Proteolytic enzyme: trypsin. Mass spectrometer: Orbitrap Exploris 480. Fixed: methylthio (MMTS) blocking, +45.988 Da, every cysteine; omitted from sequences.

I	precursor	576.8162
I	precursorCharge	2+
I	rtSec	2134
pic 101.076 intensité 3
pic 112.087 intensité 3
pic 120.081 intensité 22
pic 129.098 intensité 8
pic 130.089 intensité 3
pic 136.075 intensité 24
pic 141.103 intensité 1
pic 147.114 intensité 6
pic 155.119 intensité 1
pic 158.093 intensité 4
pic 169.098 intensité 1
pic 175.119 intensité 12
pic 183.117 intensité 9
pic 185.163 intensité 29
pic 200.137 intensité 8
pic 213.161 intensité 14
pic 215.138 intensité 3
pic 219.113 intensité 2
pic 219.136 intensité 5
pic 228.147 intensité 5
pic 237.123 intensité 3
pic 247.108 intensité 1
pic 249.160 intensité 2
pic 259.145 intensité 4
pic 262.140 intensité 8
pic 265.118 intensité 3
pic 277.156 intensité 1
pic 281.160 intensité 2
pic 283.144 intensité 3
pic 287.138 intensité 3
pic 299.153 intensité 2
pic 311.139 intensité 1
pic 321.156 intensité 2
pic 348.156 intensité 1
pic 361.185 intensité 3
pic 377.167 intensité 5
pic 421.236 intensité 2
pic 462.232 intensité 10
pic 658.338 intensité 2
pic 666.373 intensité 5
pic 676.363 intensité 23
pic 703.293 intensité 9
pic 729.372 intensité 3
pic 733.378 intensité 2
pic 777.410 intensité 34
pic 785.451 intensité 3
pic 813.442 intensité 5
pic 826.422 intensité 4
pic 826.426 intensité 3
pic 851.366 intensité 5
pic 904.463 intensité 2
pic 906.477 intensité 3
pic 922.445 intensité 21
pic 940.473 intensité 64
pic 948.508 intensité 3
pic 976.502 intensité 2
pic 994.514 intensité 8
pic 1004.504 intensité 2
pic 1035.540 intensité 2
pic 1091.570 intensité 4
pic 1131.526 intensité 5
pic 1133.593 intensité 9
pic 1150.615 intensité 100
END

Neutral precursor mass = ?
1151.618 Da, obtained as 2 × (m/z − 1.00728).

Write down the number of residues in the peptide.
10 amino acid residues.

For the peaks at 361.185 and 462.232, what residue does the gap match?
The gap is 101.047, which matches threonine (T), residue mass 101.048.

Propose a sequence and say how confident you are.
VLYTTLTGER, 99%

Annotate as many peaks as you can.
940.473 is y8, 777.410 is y7, 185.163 is a2, 136.075 is immonium Y, 676.363 is y6, 213.161 is b2, 175.119 is y1, 462.232 is y4, 158.093 is y1-NH3, 237.123 is internal-YT-CO, 112.087 is immonium R-NH3, 287.138 is y2-NH3, 361.185 is y3, 215.138 is internal-TL, 265.118 is internal-YT, 249.160 is internal-LY-CO, 1035.540 is y9-H2O, 247.108 is internal-YT-H2O, 277.156 is internal-LY

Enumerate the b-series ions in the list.
b2.

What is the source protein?
ZP domain-containing protein (AOXY_G38735, A0AAD8CCW3, Acipenser oxyrinchus), residues 1079 to 1088.

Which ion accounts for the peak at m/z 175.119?
The identity of the m/z 175.119 peak is y1: the last residue (R), charge 1+.